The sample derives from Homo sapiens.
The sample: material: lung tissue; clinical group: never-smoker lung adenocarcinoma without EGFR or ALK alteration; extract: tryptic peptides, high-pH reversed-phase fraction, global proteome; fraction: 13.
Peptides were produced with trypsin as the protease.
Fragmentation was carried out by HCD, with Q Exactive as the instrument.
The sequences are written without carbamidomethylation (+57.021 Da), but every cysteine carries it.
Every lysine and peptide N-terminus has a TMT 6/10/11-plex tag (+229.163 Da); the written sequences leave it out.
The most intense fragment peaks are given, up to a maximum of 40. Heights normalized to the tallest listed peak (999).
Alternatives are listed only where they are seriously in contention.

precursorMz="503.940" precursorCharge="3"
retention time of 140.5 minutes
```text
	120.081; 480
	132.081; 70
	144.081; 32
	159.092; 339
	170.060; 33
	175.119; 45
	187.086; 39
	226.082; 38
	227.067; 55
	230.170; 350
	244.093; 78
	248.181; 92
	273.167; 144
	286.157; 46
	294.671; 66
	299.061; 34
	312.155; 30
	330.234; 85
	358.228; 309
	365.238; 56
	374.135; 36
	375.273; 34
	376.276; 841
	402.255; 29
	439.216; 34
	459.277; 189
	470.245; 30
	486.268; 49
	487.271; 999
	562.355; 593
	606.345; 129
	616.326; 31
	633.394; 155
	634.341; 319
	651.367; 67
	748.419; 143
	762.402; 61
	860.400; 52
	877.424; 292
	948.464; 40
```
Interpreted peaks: 376.276 y1 +K | 562.355 y2 +W | 633.394 y3 +A | 748.419 y4 +D | 358.228 b1 +Q | 487.271 b2 +E | 634.341 b3 +F | 762.402 b4 +Q | 877.424 b5 +D | 948.464 b6 +A | 273.167 y2-NH3 2+ | 470.245 b2-NH3 | 616.326 b3-H2O | 860.400 b5-NH3 | 330.234 a1 | 459.277 a2 | 606.345 a3 | 244.093 internal-QD | 120.081 immonium F | 159.092 immonium W | 230.170 intact tag
Top candidate: QEFQDAWK
Probability correct: 99%
PTMs: only the fixed ones
Theoretical neutral mass: 1508.8029 Da
Explained intensity: 86%
Backbone bonds with an ion: 7 of 7
Organism: Homo sapiens
Order taken from the database: none